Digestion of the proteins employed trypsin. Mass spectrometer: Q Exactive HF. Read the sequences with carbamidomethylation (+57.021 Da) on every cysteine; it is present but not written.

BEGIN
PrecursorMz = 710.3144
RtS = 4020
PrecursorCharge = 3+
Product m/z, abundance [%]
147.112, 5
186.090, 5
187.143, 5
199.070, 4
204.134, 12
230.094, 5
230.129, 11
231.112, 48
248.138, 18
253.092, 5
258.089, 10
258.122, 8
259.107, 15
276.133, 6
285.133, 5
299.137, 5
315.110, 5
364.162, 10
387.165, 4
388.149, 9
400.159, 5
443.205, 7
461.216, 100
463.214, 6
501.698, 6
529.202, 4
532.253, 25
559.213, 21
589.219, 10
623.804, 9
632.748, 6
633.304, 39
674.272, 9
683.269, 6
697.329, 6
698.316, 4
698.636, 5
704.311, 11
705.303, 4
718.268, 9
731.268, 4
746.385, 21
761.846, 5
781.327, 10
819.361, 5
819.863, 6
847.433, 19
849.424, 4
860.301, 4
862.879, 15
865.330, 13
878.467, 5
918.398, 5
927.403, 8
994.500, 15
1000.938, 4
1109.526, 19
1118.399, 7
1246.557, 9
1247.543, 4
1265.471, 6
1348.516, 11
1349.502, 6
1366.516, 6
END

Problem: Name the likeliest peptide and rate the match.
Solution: {"QFESDEFHDFTLTAPCGK": 0.99}

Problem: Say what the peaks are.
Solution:
ion	m/z
y1	147.112
y2	204.134
y3	364.162
y4	461.216
y4++	231.112
y5	532.253
y6	633.304
y7	746.385
y8	847.433
y9	994.500
y10	1109.526
y11++	623.804
y12++	697.329
y13++	761.846
y14++	819.361
y15++	862.879
y16++	927.403
y17++	1000.938
b2	276.133
y4-H2O	443.205
y16-H2O++	918.398
b2-H2O	258.122
b2-NH3	259.107
b3-H2O	387.165
b3-NH3	388.149
b5-H2O	589.219
b6-H2O	718.268
b7-H2O	865.330
b8-H2O++	501.698
b9-NH3	1118.399
b9-H2O++	559.213
b10-NH3	1265.471
b10-H2O++	632.748
b11-NH3	1366.516
b11-H2O++	683.269
a2	248.138
precursor-H2O+++	704.311
internal PC-CO	230.094
internal HD	253.092
internal PC	258.089
internal FH	285.133
internal PCG	315.110
internal FHD	400.159
internal DEFH	529.202
y14++ isotope	819.863

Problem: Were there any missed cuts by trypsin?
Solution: No, none.

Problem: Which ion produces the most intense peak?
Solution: m/z 461.216 is y4: the last 4 residues (PCGK), charge 1+.